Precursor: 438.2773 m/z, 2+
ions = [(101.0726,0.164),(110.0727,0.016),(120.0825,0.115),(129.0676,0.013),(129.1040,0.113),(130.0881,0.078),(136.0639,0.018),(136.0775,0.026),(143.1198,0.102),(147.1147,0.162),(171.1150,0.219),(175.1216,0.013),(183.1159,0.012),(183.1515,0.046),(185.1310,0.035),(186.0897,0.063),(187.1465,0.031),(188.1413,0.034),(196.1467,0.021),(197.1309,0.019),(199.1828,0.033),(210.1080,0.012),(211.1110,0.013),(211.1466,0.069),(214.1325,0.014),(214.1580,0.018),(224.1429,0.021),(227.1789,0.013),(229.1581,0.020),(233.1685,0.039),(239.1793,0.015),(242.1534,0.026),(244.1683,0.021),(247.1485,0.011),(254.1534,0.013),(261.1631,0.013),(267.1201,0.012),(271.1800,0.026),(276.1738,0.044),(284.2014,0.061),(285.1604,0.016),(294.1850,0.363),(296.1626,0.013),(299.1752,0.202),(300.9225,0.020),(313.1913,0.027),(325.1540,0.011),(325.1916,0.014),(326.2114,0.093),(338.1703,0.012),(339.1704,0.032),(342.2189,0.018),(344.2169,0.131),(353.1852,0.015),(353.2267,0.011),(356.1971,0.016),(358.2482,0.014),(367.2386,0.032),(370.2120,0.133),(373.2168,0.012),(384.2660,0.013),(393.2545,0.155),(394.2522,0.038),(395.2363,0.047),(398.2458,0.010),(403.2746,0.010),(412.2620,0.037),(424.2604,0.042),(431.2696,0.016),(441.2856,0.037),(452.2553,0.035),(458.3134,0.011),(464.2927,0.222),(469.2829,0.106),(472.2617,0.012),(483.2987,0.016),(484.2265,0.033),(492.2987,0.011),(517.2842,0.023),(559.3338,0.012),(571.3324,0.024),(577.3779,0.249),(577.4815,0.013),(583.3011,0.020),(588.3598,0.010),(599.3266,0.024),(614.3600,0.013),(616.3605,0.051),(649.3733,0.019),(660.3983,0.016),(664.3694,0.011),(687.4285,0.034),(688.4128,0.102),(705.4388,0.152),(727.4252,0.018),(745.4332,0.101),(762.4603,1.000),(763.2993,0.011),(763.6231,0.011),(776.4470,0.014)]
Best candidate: IGQLAVFK
Chance of being right: 0.99
Other candidates: nothing close
Cleavages seen: 7 of 7 | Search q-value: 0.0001
Fragment matches: 762.4603 is y7, 294.1850 is y2, 577.3779 is y5, 464.2927 is y4, 171.1150 is b2, 299.1752 is b3, 101.0726 is imm Q, 147.1147 is y1, 393.2545 is y3, 705.4388 is y6, 370.2120 is internal GQLA, 120.0825 is imm F, 129.1040 is y1-H2O, 143.1198 is a2, 688.4128 is y6-NH3, 745.4332 is y7-NH3, 130.0881 is y1-NH3, 186.0897 is internal GQ, 284.2014 is internal LAV, 395.2363 is b4-NH3, 276.1738 is y2-H2O, 394.2522 is b4-H2O, 412.2620 is b4, 185.1310 is internal LA, 313.1913 is internal QLA, 271.1800 is a3, 242.1534 is internal QL, 214.1580 is internal QL-CO, 431.2696 is internal LAVF, 483.2987 is b5, 384.2660 is a4, 373.2168 is y7-NH3²⁺, 353.2267 is y6²⁺, 247.1485 is internal VF

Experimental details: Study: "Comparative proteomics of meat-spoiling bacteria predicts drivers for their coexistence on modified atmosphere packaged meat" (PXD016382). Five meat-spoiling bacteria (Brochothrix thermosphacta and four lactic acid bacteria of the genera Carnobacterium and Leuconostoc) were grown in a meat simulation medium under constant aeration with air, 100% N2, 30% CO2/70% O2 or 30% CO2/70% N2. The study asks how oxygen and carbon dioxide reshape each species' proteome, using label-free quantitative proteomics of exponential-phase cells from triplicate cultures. Sample conditions: material: bacterial cells; medium: meat simulation medium; time: exponential growth phase. Proteins were cut into peptides with trypsin. Instrument: Q Exactive HF-X, HCD.